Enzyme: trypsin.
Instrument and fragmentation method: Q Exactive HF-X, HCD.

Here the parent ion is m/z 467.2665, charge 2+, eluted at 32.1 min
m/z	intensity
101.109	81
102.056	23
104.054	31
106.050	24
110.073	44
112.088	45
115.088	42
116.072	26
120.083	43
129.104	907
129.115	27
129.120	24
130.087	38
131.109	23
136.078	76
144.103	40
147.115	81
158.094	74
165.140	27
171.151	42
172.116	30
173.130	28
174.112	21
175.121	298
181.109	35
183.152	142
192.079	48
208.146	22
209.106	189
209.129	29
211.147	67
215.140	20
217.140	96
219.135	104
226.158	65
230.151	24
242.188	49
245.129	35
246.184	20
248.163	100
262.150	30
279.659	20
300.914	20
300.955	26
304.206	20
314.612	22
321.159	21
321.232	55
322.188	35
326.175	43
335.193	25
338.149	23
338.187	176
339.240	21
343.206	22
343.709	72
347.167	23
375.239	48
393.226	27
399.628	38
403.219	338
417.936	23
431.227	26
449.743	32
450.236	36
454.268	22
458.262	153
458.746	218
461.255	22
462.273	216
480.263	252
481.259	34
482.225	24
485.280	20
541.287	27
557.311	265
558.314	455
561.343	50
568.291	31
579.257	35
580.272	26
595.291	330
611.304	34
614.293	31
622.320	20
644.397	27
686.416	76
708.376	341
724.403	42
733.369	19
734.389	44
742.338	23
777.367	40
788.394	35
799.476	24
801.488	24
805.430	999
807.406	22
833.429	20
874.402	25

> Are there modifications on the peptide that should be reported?
Yep: deamidation on N4.

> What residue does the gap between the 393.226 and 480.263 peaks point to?
For a gap of 87.037, the match is serine (S), with residue mass 87.032.

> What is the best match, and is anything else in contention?
KPLN(deam)SFAR
Certainty: very strong

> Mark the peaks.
{"y7": 805.430, "y6": 708.376, "y7^2": 403.219, "y5": 595.291, "y1": 175.121, "y4": 480.263, "parent-18^2": 458.262, "int. PL-28": 183.152, "a1": 101.109, "y1-17": 158.094, "int. PL": 211.147, "b2": 226.158, "b3-18": 321.232, "Imm-R-17": 112.088, "Imm-F": 120.083, "int. PLN(deam)": 326.175, "b5-18^2": 262.150, "b2-17": 209.129, "Imm-R": 129.115, "y3": 393.226, "b4": 454.268, "b2-18": 208.146, "b3": 339.240}

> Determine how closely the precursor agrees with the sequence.
The calculated m/z comes out at 467.2613, for an error of +11.2 ppm.

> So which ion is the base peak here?
m/z 805.430 = y7; the last 7 residues (PLNSFAR), charge 1+.

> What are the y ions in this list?
y1, y3, y4, y5, y6 and y7.

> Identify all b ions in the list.
b2, b3 and b4.